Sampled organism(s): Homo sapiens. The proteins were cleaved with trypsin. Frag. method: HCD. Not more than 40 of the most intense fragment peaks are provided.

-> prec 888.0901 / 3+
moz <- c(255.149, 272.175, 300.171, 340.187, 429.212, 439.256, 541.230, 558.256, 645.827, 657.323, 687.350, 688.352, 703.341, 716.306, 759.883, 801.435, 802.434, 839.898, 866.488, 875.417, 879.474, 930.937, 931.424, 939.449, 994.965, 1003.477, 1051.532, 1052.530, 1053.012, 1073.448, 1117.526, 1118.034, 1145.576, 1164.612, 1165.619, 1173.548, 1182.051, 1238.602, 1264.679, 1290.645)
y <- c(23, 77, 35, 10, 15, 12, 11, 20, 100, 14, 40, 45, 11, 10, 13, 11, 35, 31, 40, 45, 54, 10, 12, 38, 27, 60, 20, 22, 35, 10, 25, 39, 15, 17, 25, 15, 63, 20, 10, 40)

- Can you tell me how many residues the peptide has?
  It has 22 residues.

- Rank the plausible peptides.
  WLEEVQQAC[+57.0215]LDPSSLTLDDMRR - high

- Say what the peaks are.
  272.175,a2
300.171,b2
429.212,b3
558.256,b4
645.827,y11^2
657.323,b5
703.341,y12^2
759.883,y13^2
839.898,y14^2
875.417,y15^2
930.937,y16-17^2
939.449,y16^2
994.965,y17-17^2
1003.477,y17^2
1053.012,y18^2
1117.526,y19^2
1118.034,y19^2 M+1
1173.548,y20-17^2
1182.051,y20^2
1238.602,y21^2
1290.645,y11

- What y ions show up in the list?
  y11, y12, y13, y14, y15, y16, y17, y18, y19, y20 and y21.

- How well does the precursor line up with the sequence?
  m/z calculated: 888.0915. Resulting error: -1.6 ppm.